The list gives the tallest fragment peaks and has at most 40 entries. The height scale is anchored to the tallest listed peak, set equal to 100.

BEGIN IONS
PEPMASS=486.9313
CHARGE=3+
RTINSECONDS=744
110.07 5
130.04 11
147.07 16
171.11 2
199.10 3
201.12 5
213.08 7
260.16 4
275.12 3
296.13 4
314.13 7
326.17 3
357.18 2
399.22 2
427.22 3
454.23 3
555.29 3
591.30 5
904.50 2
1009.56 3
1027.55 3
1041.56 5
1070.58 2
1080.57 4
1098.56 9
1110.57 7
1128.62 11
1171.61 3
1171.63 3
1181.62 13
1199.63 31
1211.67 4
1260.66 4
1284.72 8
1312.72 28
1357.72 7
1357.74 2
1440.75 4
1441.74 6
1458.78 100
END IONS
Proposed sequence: TPDIQLVHHSAIQ
ID confidence: firm, 99%
Alternative assignments: -
Chemical formula: C64H103N19O20
Calculated mass: 1457.7627 Da
Precursor error: +6.4 ppm
Protein: Epsilon-sarcoglycan (SGCE, O43556)
Location: 353-365
Organism: Homo sapiens
Observed mass: 1457.772 Da
Order not fixed by the main ion series: L6-H8
Fragment ions: {"130.04": "y1-NH3", "147.07": "y1", "171.11": "a2", "199.10": "b2", "260.16": "y2", "275.12": "int(HH)", "296.13": "b3-H2O", "314.13": "b3", "326.17": "int(PDI)", "357.18": "int(DIQ)", "399.22": "a4", "427.22": "b4", "454.23": "int(PDIQ)", "555.29": "b5", "591.30": "b11-H2O^2+", "904.50": "b8", "1041.56": "b9", "1110.57": "b10-H2O", "1128.62": "b10", "1171.63": "a11", "1181.62": "b11-H2O", "1199.63": "b11", "1260.66": "y11", "1284.72": "a12", "1312.72": "b12", "1357.72": "y12", "1458.78": "prec"}

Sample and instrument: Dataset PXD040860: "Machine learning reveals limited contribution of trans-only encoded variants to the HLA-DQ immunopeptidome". Species sampled: Homo sapiens. Sample preparation did not include digestion with a protease. Spectra were acquired on TripleTOF 5600.